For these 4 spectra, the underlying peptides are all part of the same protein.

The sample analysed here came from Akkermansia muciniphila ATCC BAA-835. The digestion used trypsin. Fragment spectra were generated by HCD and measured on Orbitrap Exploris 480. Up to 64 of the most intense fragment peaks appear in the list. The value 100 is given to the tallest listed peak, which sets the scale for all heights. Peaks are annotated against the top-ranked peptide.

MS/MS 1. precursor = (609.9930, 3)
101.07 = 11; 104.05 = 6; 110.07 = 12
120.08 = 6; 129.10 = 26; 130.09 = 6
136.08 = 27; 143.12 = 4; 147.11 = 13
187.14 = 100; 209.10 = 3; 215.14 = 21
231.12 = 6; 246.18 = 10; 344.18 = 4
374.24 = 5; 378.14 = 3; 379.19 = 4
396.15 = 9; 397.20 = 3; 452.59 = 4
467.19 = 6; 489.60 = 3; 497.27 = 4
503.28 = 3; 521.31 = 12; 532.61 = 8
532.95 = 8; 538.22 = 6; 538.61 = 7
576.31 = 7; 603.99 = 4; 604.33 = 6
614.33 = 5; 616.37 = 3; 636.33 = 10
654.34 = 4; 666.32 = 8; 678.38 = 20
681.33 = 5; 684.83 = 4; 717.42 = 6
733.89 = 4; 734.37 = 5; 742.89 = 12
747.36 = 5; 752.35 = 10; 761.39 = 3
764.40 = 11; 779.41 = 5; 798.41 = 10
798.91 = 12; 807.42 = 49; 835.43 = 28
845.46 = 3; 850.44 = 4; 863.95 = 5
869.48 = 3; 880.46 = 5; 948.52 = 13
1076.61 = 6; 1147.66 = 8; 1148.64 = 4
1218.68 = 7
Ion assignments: y1 +K (147.11); y2 +V (246.18); y3 +Q (374.24); y4 +F (521.31); y5 +D (636.33); y6 +Q (764.40); y7 +A (835.43); y8 +I (948.52); y9 +K (1076.61); y10 +A (1147.66); y11 +A (1218.68); y12^2 +H (678.38); y13^2 +E (742.89); y14^2 +E (807.42); y14^3 (538.61); y15^2 +I (863.95); y15^3 (576.31); b2 +TI (215.14); b3 +E (344.18); b6 +EHA (681.33); b7 +A (752.35); b8 +K (880.46); b9^2 +I (497.27); b12^2 +AQD (654.34); y1-H2O (129.10); y1-NH3 (130.09); y6-NH3 (747.36); y13-H2O^2 (733.89); y13-NH3^2 (734.37); y14-H2O^2 (798.41); y14-NH3^2 (798.91); a2 (187.14); precursor-H2O^3 (603.99); precursor-NH3^3 (604.33); int HA (209.10); int EEH-H2O (378.14); int EEH (396.15); int EEHA (467.19); Imm-Q (101.07); Imm-H (110.07); Imm-F (120.08)
Proposed peptide: TIEEHAAKIAQDFQVK
Estimated confidence: 99%
Other contenders: -

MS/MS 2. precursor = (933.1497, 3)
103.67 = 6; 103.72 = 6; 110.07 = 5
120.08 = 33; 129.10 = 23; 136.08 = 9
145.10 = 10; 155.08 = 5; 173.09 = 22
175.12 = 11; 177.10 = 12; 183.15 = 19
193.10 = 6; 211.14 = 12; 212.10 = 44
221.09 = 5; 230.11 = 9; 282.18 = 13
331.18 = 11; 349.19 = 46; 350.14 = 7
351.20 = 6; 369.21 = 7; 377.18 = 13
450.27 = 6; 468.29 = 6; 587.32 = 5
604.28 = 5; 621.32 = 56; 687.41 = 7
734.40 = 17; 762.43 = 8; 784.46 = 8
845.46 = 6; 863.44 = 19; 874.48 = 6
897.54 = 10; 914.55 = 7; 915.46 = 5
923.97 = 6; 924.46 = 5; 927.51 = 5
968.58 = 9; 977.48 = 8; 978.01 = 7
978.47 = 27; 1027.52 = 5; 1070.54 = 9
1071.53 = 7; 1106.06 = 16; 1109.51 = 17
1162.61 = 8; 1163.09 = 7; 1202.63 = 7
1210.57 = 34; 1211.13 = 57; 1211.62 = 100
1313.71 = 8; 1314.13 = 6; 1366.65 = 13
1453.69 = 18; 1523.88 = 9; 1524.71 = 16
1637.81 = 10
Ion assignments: y1 +R (175.12); y4 +PYW (621.32); y5 +L (734.40); y6 +E (863.44); y7 +D (978.47); y8 +M (1109.51); y11 +GVT (1366.65); y12 +S (1453.69); y13 +A (1524.71); y14 +L (1637.81); y19^2 (1070.54); y20^2 +A (1106.06); y21^2 +I (1162.61); y22^2 +P (1211.13); b2 +AT (173.09); b3 +G (230.11); b4 +F (377.18); b6 +PI (587.32); b2-H2O (155.08); b3-H2O (212.10); a2 (145.10); a4 (349.19); int PI-CO (183.15); int PI (211.14); int PIA (282.18); int PIAS (369.21); int PIASV (468.29); Imm-F (120.08); Imm-Y (136.08); y22^2 iso1 (1211.62)
Proposed peptide: ATGFPIASVSTKLASGVTMDELPYWR
Estimated confidence: 99%
Other contenders: -

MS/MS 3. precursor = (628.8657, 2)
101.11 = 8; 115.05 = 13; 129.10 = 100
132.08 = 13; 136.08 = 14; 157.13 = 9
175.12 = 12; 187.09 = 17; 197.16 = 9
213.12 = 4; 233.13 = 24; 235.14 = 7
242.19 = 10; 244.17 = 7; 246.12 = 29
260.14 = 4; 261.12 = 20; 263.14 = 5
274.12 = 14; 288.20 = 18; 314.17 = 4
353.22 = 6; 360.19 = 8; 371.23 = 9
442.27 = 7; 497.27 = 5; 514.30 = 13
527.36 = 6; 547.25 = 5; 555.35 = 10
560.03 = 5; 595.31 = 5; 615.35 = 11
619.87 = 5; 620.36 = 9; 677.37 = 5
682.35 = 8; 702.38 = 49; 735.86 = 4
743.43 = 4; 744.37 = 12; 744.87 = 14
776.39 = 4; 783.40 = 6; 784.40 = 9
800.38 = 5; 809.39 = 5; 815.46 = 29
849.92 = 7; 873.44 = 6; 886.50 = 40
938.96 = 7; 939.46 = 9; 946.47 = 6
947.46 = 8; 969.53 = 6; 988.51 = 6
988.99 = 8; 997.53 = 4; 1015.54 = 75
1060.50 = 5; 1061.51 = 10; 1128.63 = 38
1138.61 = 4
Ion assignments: y1 +R (175.12); y2 +L (288.20); y4 +PE (514.30); y5 +T (615.35); y6 +S (702.38); y7 +L (815.46); y8 +A (886.50); y9 +E (1015.54); y10 +L (1128.63); b2 +KL (242.19); b3 +E (371.23); b4 +A (442.27); b5 +L (555.35); b7 +ST (743.43); b9 +PE (969.53); y4-NH3 (497.27); y9-H2O (997.53); b3-H2O (353.22); a1 (101.11); a5 (527.36); precursor-NH3^2 (620.36); int LEA (314.17)
Proposed peptide: KLEALSTPELR
Estimated confidence: 99%
Other contenders: -
Probable second peptide in the scan: SWPYVMKEPSNKNYTSYKER [z=4] - b2 (274.12); y5 (682.35); y6 (783.40); y7 (946.47); y8 (1060.50)

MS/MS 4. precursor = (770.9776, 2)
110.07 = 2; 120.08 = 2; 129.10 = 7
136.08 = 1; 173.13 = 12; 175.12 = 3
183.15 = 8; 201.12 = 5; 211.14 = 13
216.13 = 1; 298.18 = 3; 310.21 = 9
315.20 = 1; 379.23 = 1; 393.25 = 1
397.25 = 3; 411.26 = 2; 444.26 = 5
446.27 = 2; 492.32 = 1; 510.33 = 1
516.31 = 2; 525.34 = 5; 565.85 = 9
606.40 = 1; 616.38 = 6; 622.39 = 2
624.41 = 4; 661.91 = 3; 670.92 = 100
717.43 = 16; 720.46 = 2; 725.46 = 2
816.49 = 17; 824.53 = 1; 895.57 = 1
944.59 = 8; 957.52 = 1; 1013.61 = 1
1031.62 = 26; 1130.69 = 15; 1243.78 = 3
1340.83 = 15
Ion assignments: y1 +R (175.12); y4 +SLA (446.27); y6 +GI (616.38); y7 +T (717.43); y8 +V (816.49); y9 +K (944.59); y10 +S (1031.62); y10^2 (516.31); y11 +V (1130.69); y11^2 (565.85); y12 +I (1243.78); y12^2 (622.39); y13 +P (1340.83); y13^2 (670.92); y14^2 +V (720.46); b2 +TV (201.12); b3 +P (298.18); b4 +I (411.26); b5 +V (510.33); b7 +SK (725.46); b8 +V (824.53); y10-H2O (1013.61); y13-H2O^2 (661.91); b4-H2O (393.25); b5-H2O (492.32); a2 (173.13); int PI-CO (183.15); int PI (211.14); int SK (216.13); int VPI (310.21); int VSK (315.20); int PIVS (397.25); int PIVSK (525.34); int PIVSKV (624.41)
Proposed peptide: TVPIVSKVTGISLAR
Estimated confidence: 99%
Other contenders: -

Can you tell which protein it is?
Carbamoyl phosphate synthase large chain (carB, B2UPH5).

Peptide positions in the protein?
ATGFPIASVSTKLASGVTMDELPYWR (313-338), KLEALSTPELR (411-421), TIEEHAAKIAQDFQVK (801-816), TVPIVSKVTGISLAR (842-856).

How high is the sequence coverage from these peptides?
The peptides cover 68 of the 1064 residues, i.e. 6%.